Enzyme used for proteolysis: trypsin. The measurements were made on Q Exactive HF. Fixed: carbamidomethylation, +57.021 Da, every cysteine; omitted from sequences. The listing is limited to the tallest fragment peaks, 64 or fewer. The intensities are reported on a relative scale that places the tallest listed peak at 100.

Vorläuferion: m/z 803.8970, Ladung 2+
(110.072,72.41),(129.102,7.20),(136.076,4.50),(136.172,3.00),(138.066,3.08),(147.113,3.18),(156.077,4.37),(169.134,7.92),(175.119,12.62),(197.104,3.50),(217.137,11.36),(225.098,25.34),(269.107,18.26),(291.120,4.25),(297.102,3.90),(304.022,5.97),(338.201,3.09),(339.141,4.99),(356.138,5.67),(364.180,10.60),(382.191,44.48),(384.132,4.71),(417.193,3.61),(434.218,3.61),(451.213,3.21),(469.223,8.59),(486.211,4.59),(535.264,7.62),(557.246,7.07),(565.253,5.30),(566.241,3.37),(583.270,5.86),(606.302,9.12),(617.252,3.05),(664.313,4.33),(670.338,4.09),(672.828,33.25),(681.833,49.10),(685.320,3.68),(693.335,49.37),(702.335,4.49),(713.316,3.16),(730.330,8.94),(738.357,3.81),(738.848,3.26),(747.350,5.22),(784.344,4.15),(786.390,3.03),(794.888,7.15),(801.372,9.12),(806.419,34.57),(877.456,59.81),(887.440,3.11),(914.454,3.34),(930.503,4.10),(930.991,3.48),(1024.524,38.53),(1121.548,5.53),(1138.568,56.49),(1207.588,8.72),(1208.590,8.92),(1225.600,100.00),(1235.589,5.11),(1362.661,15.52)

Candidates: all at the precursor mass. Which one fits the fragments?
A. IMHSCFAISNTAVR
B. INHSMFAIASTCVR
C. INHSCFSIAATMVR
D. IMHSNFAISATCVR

The answer is D. Match counts for b and y ions: 8 for A, 12 for B, 2 for C and 19 for D.

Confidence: very high, 99%
Annotated peaks: imm H = 110.072 | y1 = 175.119 | internal-HS-CO = 197.104 | a2 = 217.137 | internal-HS = 225.098 | internal-MH = 269.107 | internal-HSN = 339.141 | internal-MHS = 356.138 | b3-H2O = 364.180 | b3 = 382.191 | y3-NH3 = 417.193 | y3 = 434.218 | b4-H2O = 451.213 | b4 = 469.223 | internal-HSNF = 486.211 | y4 = 535.264 | b5-H2O = 565.253 | b5-NH3 = 566.241 | b5 = 583.270 | y5 = 606.302 | y12-H2O++ = 672.828 | y12++ = 681.833 | y6 = 693.335 | a6 = 702.335 | b6 = 730.330 | y13++ = 747.350 | b7-NH3 = 784.344 | precursor-H2O++ = 794.888 | b7 = 801.372 | y7 = 806.419 | y8 = 877.456 | b8 = 914.454 | y9 = 1024.524 | y10-NH3 = 1121.548 | y10 = 1138.568 | y11-H2O = 1207.588 | y11-H2O M+1 = 1208.590 | y11 = 1225.600 | y12 = 1362.661